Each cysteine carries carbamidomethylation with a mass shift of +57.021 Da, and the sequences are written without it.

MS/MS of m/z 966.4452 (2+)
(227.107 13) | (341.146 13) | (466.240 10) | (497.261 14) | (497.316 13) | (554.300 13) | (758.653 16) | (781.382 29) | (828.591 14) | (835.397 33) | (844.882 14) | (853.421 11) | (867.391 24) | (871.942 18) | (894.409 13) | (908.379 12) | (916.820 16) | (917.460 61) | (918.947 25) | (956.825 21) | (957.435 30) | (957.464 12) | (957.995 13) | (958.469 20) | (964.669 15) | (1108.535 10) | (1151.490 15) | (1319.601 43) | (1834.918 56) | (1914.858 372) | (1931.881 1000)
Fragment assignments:
ion	m/z
b6-H2O	466.240
y4	497.316
b9	781.382
b10-NH3	835.397
y19-H3PO4(2+)	853.421
prec-H3PO4(2+)	917.460
prec-H2O(2+)	957.435
b14	1108.535
y11	1151.490
y13	1319.601
prec	1931.881
Putative peptide: QAGIGGEPAAAGAGCS[Phospho]PRPK
Conf.: 0.90
PTMs: phosphorylation on S16
Precursor mass error: +2.0 ppm
Share of listed intensity explained: 64%
Bond coverage: 4 of 19
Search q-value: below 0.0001
Source protein: Male-specific lethal 1 homolog (MSL1, Q68DK7)
Protein positions: 111-130
Neutral mass: 1930.876 Da

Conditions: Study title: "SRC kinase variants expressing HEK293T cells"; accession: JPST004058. organism=Homo sapiens. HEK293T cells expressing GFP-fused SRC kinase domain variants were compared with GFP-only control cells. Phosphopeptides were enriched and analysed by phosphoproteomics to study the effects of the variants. The protein sample was treated with trypsin for digestion.